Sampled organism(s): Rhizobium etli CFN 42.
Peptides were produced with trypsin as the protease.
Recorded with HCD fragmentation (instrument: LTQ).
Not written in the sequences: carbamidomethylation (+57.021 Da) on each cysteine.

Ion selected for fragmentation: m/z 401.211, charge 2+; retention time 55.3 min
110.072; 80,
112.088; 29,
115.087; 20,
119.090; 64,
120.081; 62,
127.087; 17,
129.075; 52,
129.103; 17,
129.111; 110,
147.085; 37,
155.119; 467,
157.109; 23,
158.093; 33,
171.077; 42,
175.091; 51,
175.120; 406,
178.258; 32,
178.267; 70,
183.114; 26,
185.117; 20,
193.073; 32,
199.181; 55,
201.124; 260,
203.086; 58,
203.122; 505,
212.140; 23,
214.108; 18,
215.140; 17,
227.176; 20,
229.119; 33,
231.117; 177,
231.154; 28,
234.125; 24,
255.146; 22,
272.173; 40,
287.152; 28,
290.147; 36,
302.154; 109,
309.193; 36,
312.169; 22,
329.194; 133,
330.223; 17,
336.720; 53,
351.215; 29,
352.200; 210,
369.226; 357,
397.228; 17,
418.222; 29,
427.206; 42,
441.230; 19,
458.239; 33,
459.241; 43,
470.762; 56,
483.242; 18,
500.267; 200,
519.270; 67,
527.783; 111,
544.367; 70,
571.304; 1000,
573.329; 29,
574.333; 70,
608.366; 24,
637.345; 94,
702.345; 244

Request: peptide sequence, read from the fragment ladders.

Charge 2+ and m/z 401.211 put the neutral mass of the precursor at 800.407 Da.

The y series is read from the C-terminus and starts from water plus a proton (19.018):
y1 175.120: +156.102 = R
y2 272.173: +97.053 = P
y3 369.226: +97.053 = P
y4 500.267: +131.041 = M
y5 571.304: +71.037 = A
y6 702.345: +131.041 = M
The last y ion falls 99.07 short of MH+, which corresponds to V

b ladder, read from the N-terminal end, beginning with a proton (1.007):
b2 231.117: +230.110 = a mass that would fit E + T, or M + V
b3 302.154: +71.037 = A

VMAMPPR is the matched peptide, and its calculated mass is 800.404 Da.

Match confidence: confident
Ions assigned:
mz,ion
112.088,immonium R-NH3
157.109,y1-H2O
158.093,y1-NH3
175.091,int MA-CO
175.120,y1
203.086,int MA
203.122,a2
231.117,b2
255.146,y2-NH3
272.173,y2
302.154,b3
351.215,y3-H2O
352.200,y3-NH3
369.226,y3
483.242,y4-NH3
500.267,y4
571.304,y5
702.345,y6